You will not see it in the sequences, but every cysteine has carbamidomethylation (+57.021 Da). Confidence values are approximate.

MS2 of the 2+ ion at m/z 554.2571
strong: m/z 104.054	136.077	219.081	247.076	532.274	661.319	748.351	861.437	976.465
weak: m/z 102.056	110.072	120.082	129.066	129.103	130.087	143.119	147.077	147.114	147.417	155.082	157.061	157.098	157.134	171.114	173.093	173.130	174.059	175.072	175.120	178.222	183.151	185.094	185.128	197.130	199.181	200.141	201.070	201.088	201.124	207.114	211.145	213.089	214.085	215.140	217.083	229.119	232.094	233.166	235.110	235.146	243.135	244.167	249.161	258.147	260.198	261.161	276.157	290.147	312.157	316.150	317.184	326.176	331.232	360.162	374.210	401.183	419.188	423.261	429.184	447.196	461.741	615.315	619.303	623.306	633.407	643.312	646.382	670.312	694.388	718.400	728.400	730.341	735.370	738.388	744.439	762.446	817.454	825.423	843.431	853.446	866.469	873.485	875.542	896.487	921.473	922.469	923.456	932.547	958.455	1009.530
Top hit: MDLSELERD - 99%
Calculated mass: 1106.4914 Da
Mass error: +7.4 ppm
Matched intensity: 54%
Bonds covered: 7 of 8
Observed mass: 1106.500 Da
Order taken from the database: R8-D9
Ions assigned:
immonium E: 102.06
immonium M: 104.05
LS-CO internal: 173.13
LS internal: 201.12
EL-CO internal: 215.14
SE internal: 217.08
a2: 219.08
DL internal: 229.12
EL internal: 243.14
b2: 247.08
y2: 290.15
DLS internal: 316.15
b3: 360.16
y3-H2O: 401.18
y3: 419.19
b4-H2O: 429.18
b4: 447.20
y4: 532.27
y5-H2O: 643.31
y5: 661.32
y6-H2O: 730.34
y6: 748.35
y7-H2O: 843.43
y7: 861.44
y8-H2O: 958.46
y8: 976.47

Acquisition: Conditions of this sample: run type: standard; material: synthetic tryptic peptide pool. Acquisition: HCD on Orbitrap Fusion ETD. The sample consists of synthetic peptides.